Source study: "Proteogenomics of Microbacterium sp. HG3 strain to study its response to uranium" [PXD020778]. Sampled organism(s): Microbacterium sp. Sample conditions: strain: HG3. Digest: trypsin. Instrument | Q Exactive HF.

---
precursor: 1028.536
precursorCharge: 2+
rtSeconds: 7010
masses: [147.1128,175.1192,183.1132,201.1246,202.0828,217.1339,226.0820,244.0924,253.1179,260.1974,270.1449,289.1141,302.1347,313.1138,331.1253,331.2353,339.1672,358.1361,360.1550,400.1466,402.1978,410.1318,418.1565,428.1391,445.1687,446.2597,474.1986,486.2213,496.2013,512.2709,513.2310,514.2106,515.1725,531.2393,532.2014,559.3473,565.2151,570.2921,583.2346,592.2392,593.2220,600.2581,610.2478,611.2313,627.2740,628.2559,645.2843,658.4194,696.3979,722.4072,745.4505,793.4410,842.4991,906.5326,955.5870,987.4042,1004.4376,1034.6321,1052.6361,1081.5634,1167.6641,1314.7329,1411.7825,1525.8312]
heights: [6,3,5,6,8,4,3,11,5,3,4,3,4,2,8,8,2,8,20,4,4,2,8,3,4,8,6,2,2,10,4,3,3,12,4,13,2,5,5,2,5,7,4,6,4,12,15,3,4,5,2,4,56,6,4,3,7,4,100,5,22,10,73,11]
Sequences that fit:
1) LSSNENPFDPLPSVLDALK - 0.99
Modifications: none
Monoisotopic mass: 2055.0524 Da
Matched intensity: 84%
Backbone bonds with an ion: 16 of 18
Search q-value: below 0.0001
Matched peaks: 1052.6361 [y10], 1411.7825 [y13], 842.4991 [y8], 1167.6641 [y11], 360.1550 [PFD internal], 645.2843 [b6], 559.3473 [y5], 531.2393 [b5], 628.2559 [b6-NH3], 1525.8312 [y14], 244.0924 [NE internal], 512.2709 [PSVLD internal], 1314.7329 [y12], 418.1565 [SSNE internal], 446.2597 [y4], 358.1361 [NEN internal], 331.1253 [SNE internal], 202.0828 [SN internal], 331.2353 [y3], 1004.4376 [b9], 474.1986 [NPFD internal], 201.1246 [b2], 147.1128 [y1], 570.2921 [PFDPL internal], 183.1132 [b2-H2O], 270.1449 [b3-H2O], 627.2740 [b6-H2O], 1034.6321 [y10-H2O], 513.2310 [b5-H2O], 445.1687 [SNEN internal], 402.1978 [b4], 955.5870 [y9], 289.1141 [SSN internal], 514.2106 [b5-NH3], 226.0820 [NE-H2O internal], 987.4042 [b9-NH3], 260.1974 [y2], 658.4194 [y6], 745.4505 [y7], 313.1138 [SNE-H2O internal]